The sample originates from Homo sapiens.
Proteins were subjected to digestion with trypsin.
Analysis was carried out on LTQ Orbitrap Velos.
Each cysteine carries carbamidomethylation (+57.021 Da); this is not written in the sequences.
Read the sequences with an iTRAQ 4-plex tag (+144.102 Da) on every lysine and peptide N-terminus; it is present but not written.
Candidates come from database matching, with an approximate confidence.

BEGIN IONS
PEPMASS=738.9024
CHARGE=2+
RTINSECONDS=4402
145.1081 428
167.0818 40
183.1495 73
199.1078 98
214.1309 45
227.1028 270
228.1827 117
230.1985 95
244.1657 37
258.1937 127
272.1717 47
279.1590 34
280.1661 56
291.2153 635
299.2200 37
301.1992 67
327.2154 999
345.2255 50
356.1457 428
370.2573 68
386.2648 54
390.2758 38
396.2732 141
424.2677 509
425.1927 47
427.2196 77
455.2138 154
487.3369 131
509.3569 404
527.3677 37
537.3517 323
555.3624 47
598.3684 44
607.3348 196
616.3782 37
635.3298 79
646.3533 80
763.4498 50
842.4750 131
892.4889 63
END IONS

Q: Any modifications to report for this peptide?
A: Yes, it is modified: phosphorylation on S2.

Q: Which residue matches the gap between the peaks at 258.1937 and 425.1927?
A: A gap of 166.9990 fits serine (S) with phosphorylation, residue mass 166.9984.

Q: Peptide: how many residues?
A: 10 amino acid residues.

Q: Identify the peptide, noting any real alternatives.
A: LS(+79.97)PIPEEVPK
How sure: near certain

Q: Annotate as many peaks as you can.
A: 145.1081 [cleaved tag] | 199.1078 [internal-PE-CO] | 227.1028 [internal-PE] | 230.1985 [a1] | 258.1937 [b1] | 291.2153 [y1] | 327.2154 [b2-H3PO4] | 356.1457 [internal-PEE] | 370.2573 [y2-H2O] | 424.2677 [b3-H3PO4] | 425.1927 [b2] | 455.2138 [internal-PEEV] | 487.3369 [y3] | 537.3517 [b4-H3PO4] | 598.3684 [y4-H2O] | 607.3348 [a4] | 616.3782 [y4] | 635.3298 [b4] | 763.4498 [b6-H3PO4] | 842.4750 [y6] | 892.4889 [b7-H3PO4]

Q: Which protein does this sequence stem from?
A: Remodeling and spacing factor 1 (RSF1, Q96T23), residues 603 to 612.